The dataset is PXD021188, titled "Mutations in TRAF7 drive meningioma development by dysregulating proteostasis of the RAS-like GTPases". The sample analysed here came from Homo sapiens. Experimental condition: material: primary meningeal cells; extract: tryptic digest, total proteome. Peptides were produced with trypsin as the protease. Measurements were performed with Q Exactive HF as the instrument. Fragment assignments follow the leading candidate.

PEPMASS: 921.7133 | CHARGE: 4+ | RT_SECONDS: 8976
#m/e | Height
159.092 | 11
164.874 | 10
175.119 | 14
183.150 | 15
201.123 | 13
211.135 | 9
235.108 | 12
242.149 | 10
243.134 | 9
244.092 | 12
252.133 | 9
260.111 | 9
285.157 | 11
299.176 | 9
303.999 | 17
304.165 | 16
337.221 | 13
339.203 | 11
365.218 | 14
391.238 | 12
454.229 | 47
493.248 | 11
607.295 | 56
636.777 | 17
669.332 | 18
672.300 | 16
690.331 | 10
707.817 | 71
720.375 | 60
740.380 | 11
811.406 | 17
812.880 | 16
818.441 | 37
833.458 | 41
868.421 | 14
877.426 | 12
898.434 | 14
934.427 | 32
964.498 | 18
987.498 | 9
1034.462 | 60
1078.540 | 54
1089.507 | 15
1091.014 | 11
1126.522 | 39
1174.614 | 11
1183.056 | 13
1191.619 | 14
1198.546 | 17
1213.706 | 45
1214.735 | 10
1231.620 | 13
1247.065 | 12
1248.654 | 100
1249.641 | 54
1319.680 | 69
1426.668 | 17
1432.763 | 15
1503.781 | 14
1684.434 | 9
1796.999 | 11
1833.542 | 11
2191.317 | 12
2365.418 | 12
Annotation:
175.119,y1 +R
493.248,y4 +NGF
607.295,y5 +N
720.375,y6 +L
833.458,y7 +L
964.498,y8 +M
1078.540,y9 +N
1191.619,y10 +I
1248.654,y11 +G
1319.680,y12 +A
1432.763,y13 +L
1503.781,y14 +A
636.777,b13^2
672.300,b14^2 +A
707.817,b15^2 +A
812.880,b17^2 +PL
934.427,b19^2 +QD
1034.462,b21^2 +AE
1091.014,b22^2 +L
1126.522,b23^2 +A
1183.056,b24^2 +L
1174.614,y10-17
1231.620,y11-17
242.149,int. LQ
243.134,int. EL
244.092,int. QD
339.203,int. PLQ
454.229,int. PLQD
Suggested sequence: RRDDGDSDAAAAAAAPLQDAELALAGINMLLNNGFR (confidence 99%)
Mods: none; Formula: C154H251N49O54S; Calculated mass: 3682.8122 Da; Cleavages seen: 18 of 35; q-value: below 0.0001; From protein: Tetratricopeptide repeat protein 39C (TTC39C, Q8N584); Residues: 11-46; Species: Homo sapiens